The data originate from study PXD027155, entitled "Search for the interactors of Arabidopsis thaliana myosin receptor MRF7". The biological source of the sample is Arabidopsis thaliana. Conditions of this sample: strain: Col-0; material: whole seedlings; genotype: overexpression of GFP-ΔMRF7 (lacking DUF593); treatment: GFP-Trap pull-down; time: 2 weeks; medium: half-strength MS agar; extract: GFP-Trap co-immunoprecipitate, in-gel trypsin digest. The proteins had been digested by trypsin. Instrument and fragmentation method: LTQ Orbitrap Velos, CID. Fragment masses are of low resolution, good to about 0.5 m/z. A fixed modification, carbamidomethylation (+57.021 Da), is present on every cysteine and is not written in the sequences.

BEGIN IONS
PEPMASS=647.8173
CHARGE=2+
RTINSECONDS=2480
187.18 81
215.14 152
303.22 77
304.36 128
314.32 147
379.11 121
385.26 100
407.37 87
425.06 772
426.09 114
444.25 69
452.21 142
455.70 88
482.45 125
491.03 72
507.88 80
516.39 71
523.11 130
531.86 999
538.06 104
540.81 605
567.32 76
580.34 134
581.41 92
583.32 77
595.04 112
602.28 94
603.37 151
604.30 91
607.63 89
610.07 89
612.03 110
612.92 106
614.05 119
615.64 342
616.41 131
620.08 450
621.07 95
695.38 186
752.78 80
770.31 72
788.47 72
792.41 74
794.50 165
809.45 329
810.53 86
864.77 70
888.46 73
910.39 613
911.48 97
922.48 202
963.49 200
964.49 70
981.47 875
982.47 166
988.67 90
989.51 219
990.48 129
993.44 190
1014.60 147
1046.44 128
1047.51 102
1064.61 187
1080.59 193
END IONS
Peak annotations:
y4 452.21
y5 580.34
y6 695.38
y7 809.45
y8 910.39
y9 981.47
y10 1080.59
y10++ 540.81
b2 215.14
b3 314.32
b4 385.26
y7-NH3 792.41
y9-H2O 963.49
y10-H2O++ 531.86
b6-NH3 583.32
a2 187.18
y7 isotope 810.53
y8 isotope 911.48
y9 isotope 982.47
Top candidate: DVVATNDQSFAK
How sure: 99%
Could also be: none found
Modifications: none
Molecular formula: C55H87N15O21
Explained intensity: 46%
Cleavages seen: 7 of 11
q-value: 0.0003
Stretches of unproven order: D1-V2, S9-K12